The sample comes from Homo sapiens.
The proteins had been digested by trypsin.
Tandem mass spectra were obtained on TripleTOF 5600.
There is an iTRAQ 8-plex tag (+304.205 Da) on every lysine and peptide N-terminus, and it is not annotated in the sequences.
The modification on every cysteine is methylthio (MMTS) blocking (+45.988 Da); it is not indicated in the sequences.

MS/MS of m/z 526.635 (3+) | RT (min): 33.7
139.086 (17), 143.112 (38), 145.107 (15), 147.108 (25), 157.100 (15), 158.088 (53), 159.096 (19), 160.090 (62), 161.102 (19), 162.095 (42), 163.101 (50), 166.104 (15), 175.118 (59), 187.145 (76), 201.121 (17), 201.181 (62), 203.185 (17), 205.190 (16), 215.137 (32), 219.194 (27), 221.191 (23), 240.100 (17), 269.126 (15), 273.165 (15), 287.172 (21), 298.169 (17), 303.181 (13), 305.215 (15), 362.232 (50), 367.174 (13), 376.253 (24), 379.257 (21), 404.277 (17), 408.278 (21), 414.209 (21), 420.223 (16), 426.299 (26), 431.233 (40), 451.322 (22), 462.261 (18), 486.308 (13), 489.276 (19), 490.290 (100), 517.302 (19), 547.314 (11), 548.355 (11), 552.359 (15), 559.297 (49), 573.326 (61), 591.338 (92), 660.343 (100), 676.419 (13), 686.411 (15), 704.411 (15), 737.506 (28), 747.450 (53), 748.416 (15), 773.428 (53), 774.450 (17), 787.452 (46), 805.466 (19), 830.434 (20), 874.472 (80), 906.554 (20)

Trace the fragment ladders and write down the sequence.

Precursor (3+) at m/z 526.635: neutral mass 1576.883 Da.

In the y series, reading runs from the C-terminus and begins at water plus a proton (19.018):
y1 175.118: +156.100 = R
y2 303.181: +128.063 = Q
y3 431.233: +128.052 = Q
y4 559.297: +128.064 = Q
y5 660.343: +101.046 = T
y6 773.428: +113.085 = L/I
y7 874.472: +101.044 = T
Gap between the last y ion and the whole peptide (MH+): 703.42 = a gap of unknown composition

b ions: N-terminus first, starting mass one proton (1.007):
b1 362.232: +361.225 = G with the terminal +304.21
b2 490.290: +128.058 = Q
b3 591.338: +101.048 = T
b4 704.411: +113.073 = L/I
b5 805.466: +101.055 = T

matched_peptide = GQTLTLTQQQR; calculated_mass = 1576.884 Da. Telling L from I takes more than these masses.

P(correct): 0.99
Matched peaks:
m/z 490.290: b2
m/z 660.343: y5
m/z 591.338: b3
m/z 874.472: y7
m/z 187.145: int. TL-CO
m/z 573.326: b3-H2O
m/z 175.118: y1
m/z 773.428: y6
m/z 362.232: b1
m/z 559.297: y4
m/z 787.452: b5-H2O
m/z 431.233: y3
m/z 215.137: int. TL
m/z 414.209: y3-NH3
m/z 805.466: b5
m/z 704.411: b4
m/z 686.411: b4-H2O
m/z 303.181: y2